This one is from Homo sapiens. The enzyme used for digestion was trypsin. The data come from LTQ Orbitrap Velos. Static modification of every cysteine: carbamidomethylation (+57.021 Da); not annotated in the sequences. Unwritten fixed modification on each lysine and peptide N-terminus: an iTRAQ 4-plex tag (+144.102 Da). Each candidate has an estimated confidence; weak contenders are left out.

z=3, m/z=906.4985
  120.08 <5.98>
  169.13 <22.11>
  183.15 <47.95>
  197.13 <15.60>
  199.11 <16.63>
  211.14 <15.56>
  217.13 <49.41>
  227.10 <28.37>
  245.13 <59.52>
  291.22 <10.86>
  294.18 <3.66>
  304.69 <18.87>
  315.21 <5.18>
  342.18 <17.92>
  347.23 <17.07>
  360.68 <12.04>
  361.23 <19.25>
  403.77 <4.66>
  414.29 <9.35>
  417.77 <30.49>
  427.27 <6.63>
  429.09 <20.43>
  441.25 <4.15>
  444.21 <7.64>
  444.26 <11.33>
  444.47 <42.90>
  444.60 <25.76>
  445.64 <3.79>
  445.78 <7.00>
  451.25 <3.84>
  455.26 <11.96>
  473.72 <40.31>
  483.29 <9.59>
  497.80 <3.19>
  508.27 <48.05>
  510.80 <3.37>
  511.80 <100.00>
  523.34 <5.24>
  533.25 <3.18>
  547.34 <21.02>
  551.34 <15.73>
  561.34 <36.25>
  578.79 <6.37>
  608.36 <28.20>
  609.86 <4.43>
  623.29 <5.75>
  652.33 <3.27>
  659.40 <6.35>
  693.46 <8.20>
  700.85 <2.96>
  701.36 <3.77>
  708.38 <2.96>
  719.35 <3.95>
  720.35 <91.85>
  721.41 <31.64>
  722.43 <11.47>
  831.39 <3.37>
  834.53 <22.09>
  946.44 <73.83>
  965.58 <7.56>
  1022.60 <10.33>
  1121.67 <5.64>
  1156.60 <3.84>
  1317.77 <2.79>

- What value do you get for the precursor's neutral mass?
  (m/z − 1.00728) × 3 = 2716.474 Da.

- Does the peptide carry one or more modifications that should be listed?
  None.

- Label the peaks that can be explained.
  120.08,F immonium
169.13,internal VP-CO
183.15,internal PI-CO
197.13,internal VP
199.11,internal PE-CO
211.14,internal PI
217.13,internal PF-CO
227.10,internal PE
245.13,internal PF
291.22,y1
304.69,b5^2
315.21,b2
342.18,internal PFP
360.68,y5^2
361.23,b6^2
414.29,b3
417.77,b7^2
441.25,internal PVPF
451.25,y2
455.26,internal PFPI
473.72,y7^2
483.29,b8^2
508.27,y3
511.80,b9^2
523.34,a4
551.34,b4
561.34,b10^2
578.79,y9^2
608.36,b5
609.86,b11^2
623.29,y4
652.33,y10^2
659.40,b12^2
700.85,y11^2
720.35,y5
831.39,y6-H2O
834.53,b7
946.44,y7
965.58,b8
1022.60,b9
1121.67,b10

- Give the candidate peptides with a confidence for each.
  AVVHGILMGVPVPFPIPEPDGCK
P(correct): 0.99
Alternatives: nothing close

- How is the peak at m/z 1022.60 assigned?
  m/z 1022.60 represents b9, namely the first 9 residues (AVVHGILMG), charge 1+.

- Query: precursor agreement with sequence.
  With a calculated m/z of 906.4969, the error comes to +1.8 ppm.

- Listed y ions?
  y1, y2, y3, y4, y5, y7, y9, y10 and y11.